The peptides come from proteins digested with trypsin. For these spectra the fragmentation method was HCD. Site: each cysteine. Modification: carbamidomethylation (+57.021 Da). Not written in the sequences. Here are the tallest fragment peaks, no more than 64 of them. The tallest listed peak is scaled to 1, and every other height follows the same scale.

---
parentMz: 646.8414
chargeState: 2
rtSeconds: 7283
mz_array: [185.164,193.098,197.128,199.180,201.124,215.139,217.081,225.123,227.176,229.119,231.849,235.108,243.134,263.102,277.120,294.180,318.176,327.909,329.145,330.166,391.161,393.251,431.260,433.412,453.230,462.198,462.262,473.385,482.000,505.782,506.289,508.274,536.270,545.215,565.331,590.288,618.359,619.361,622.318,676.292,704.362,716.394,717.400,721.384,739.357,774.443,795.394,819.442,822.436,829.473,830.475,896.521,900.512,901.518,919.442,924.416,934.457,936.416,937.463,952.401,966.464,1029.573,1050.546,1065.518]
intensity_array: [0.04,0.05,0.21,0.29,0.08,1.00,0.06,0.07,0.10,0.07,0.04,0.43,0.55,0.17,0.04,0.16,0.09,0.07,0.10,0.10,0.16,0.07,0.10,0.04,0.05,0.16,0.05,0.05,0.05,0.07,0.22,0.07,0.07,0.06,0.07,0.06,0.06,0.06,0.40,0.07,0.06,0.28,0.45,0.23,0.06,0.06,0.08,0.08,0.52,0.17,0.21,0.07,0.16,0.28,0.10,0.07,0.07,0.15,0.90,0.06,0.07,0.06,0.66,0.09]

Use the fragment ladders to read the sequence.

Precursor neutral mass is 1291.668 Da (m/z 646.8414, charge state 2+).

Reading the y ions from the C-terminus, with water plus a proton (19.018) as the start:
y2 294.180: +275.162 = a gap (could be F + K, in either order)
y3 393.251: +99.071 = V
y4 508.274: +115.023 = possibly D
y5 622.318: +114.044 = N
y6 721.384: +99.066 = V
y7 822.436: +101.052 = T
y8 937.463: +115.027 = D
y9 1050.546: +113.083 = L/I
What is left from the last y ion to MH+: 242.13 = a gap (could be E + L/I, or K + N, in either order)

These steps get as far as [gap 242.13]LDTVN[gap 115.023]V[gap 275.162], leaving the gaps open. Any L could be I.

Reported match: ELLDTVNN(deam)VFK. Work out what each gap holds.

EL weighs 242.127, for the gap of 242.13.
N(deam) weighs 115.027, for the gap of 115.023.
FK weighs 275.163, for the gap of 275.162.
Whole peptide: calculated 1291.666 Da, measured 1291.668.

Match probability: 0.95
Fragment matches: 199.180 int. LL-CO | 201.124 int. TV | 215.139 a2 | 217.081 int. DT | 225.123 b2-H2O | 227.176 int. LL | 229.119 int. LD | 243.134 b2 | 294.180 y2 | 329.145 int. VNN(deam) | 330.166 int. LDT | 393.251 y3 | 453.230 b4-H2O | 508.274 y4 | 622.318 y5 | 704.362 y6-NH3 | 721.384 y6 | 822.436 y7 | 919.442 y8-H2O | 937.463 y8 | 1050.546 y9